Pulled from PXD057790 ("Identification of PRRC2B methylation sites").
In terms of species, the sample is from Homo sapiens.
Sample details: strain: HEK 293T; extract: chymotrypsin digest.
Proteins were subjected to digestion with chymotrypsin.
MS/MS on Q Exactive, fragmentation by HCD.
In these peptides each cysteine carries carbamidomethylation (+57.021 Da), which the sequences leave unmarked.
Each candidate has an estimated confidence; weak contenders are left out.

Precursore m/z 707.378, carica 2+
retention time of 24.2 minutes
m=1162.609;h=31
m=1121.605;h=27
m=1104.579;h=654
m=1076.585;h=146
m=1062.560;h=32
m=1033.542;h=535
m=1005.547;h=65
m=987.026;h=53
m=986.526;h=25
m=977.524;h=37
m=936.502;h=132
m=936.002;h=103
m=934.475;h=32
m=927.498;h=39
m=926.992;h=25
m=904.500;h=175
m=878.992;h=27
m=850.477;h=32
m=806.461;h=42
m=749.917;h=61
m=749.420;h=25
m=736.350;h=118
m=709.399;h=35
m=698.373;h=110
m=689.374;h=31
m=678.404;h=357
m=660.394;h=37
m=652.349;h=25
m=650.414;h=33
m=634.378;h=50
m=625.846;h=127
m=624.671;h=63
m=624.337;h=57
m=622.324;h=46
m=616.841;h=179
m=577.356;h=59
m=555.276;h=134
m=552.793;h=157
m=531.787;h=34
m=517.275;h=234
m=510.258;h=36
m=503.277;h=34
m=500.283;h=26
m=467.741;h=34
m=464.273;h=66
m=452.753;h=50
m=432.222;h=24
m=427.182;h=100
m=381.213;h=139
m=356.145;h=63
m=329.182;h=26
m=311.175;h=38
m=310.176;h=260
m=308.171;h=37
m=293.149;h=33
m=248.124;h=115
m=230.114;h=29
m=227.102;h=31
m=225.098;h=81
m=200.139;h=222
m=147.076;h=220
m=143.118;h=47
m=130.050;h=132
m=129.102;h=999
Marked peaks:
y2 +KY	310.176
y3 +A	381.213
y4 +E	510.258
y6 +PE	736.350
y10²⁺	622.324
b3 +AVH	308.171
b4 +R	464.273
b5 +I	577.356
b6 +T	678.404
b8 +PE	904.500
b8²⁺	452.753
b9 +E	1033.542
b9²⁺	517.275
b10 +A	1104.579
b10²⁺	552.793
b11²⁺ +K	616.841
y2-NH3	293.149
b6-H2O	660.394
a2	143.118
a6	650.414
a9	1005.547
a10	1076.585
precursor-H2O²⁺	698.373
internal-AK	200.139
internal-PE	227.102
internal-EAK	329.182
internal-PEE	356.145
internal-PEEA	427.182
internal-PEEAK	555.276
Rank 1: AVHRITPEEAKY
ID confidence: confident
Modified residues: none
Calculated monoisotopic mass: 1412.7412 Da
Intensity explained: 59%
Source protein: Small ribosomal subunit protein eS4, X isoform (RPS4X, P62701)
Residues: 110-121
Protein's organism: Homo sapiens
Measured neutral mass: 1412.741 Da
Residues whose order the peaks leave open: A1-V2, P7-E8